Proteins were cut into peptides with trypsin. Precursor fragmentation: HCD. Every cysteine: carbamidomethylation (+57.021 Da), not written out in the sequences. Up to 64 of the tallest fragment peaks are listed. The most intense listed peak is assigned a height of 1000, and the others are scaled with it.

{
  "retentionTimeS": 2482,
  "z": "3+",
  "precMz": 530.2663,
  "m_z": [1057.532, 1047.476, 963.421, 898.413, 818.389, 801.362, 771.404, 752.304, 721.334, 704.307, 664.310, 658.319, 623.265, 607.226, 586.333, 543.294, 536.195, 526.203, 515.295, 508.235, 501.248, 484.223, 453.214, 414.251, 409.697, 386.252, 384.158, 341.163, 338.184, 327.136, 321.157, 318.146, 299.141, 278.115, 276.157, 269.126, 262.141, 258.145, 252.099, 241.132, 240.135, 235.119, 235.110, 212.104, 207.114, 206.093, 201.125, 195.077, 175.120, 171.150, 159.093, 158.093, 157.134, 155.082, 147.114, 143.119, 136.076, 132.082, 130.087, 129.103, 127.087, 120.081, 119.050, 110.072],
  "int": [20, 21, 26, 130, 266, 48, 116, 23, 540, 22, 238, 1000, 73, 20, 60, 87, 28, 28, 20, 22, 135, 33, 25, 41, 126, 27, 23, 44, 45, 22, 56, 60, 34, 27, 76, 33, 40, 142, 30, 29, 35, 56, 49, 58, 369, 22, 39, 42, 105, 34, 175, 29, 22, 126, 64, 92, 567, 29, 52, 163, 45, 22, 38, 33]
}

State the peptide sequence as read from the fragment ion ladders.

Precursor at m/z 530.2663 and 3+, hence neutral mass 1587.777 Da.

From a start of water plus a proton (19.018), the y ions read from the C-terminal end:
y1 175.120: +156.102 = R
y2 338.184: +163.064 = Y
y3 501.248: +163.064 = Y
y4 664.310: +163.062 = Y
y5 721.334: +57.024 = G
y6 818.389: +97.055 = P
The whole peptide (MH+) lies 770.40 above the last y ion, matching an open gap

b series read N-terminus first; origin at a proton (1.007):
b 414.251: +413.244 = an open gap
b 543.294: +129.043 = E
b 658.319: +115.025 = D
b 771.404: +113.085 = L/I

Partial sequence: (413.244 Da)EDLPGYYYR. L = Leu or Ile.

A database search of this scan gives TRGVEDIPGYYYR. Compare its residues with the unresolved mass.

- TRGV: calculated 413.239, observed 413.244
The peptide's calculated mass is 1587.768 Da.

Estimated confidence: 0.99
Identified fragments:
ion	m/z
b(6)	658.319
imm Y	136.076
y(5)	721.334
y(6)	818.389
y(4)	664.310
y(3)	501.248
int PG	155.082
y(6)(2+)	409.697
b(7)	771.404
y(1)	175.120
b(5)	543.294
int PGY	318.146
y(2)-17	321.157
y(6)-17	801.362
int PG-28	127.087
y(2)	338.184
b(4)	414.251
int YY-28	299.141
y(3)-17	484.223
b(3)(2+)	158.093
b(2)-17	241.132
a(4)	386.252
int GYY	384.158
y(5)-17	704.307
int YY	327.136
a(5)	515.295